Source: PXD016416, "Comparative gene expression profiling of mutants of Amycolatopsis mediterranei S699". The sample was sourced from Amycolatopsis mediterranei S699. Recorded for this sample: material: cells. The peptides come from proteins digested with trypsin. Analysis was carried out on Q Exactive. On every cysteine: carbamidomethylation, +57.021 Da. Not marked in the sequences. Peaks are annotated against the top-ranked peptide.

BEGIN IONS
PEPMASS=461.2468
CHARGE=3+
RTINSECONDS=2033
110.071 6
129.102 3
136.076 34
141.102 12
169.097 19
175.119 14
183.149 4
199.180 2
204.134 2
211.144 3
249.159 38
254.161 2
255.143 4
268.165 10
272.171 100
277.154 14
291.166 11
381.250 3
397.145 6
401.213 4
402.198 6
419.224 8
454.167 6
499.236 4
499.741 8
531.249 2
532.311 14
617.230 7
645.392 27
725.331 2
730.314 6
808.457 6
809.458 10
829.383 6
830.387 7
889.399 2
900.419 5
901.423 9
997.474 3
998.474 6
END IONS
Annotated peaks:
imm. H: 110.071
imm. Y: 136.076
y1: 175.119
a2: 183.149
b2: 211.144
y2-H2O: 254.161
y2-NH3: 255.143
internal PAV: 268.165
y2: 272.171
b4: 381.250
internal HGSD: 397.145
y5: 531.249
y7: 725.331
Best hit: IPAVLYGHGSDPR - near certain
Monoisotopic mass: 1380.7150 Da | Backbone bonds with an ion: 6 of 12 | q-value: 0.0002 | From protein: Large ribosomal subunit protein bL25 (rplY, A0A9R0P659) | Position in protein: 28-40 | Precursor neutral mass: 1380.719 Da | Order not fixed by the main ion series: I1-P2, A3-V4, L5-Y6, G7-H8, G9-D11